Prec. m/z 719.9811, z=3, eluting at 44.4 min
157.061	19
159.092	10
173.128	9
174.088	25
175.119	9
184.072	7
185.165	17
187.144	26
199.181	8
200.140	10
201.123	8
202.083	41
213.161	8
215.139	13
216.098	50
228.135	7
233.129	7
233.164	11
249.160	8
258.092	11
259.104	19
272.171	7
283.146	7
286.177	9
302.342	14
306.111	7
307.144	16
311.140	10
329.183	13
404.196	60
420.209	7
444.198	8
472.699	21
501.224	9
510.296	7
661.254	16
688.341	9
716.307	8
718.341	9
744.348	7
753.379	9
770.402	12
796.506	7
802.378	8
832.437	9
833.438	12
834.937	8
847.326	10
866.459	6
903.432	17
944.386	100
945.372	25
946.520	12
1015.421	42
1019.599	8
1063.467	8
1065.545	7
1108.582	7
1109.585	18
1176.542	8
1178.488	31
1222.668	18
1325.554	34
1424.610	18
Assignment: NSGASMSVVFYAPWC[Carbamidomethyl]GHC[Carbamidomethyl]K
ID confidence: 99%
Modifications: carbamidomethylation on C15 and carbamidomethylation on C18; Intensity explained: 50%; Cleavages seen: 12 of 18; Measured neutral mass: 2156.921 Da
Labelled peaks:
944.386	y7
216.098	int(SGA)
1015.421	y8
202.083	b2
1325.554	y10
1178.488	y9
174.088	a2
472.699	y7²⁺
259.104	b3
1424.610	y11
661.254	y5
307.144	y2
311.140	int(FY)
847.326	y6
159.092	immonium W
501.224	y4
286.177	int(SVV)
716.307	b8-H2O
444.198	y3
283.146	int(FY-CO)
306.111	int(SMS)
184.072	b2-H2O

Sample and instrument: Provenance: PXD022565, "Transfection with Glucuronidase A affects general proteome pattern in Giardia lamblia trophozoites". The sample material stems from Giardia duodenalis assemblage B. Sample conditions: strain: WBC6; material: trophozoites; genotype: wild type (untransfected); medium: modified TYI-S-33. Peptides were produced with trypsin as the protease. Instrument and fragmentation method: Q Exactive HF, HCD.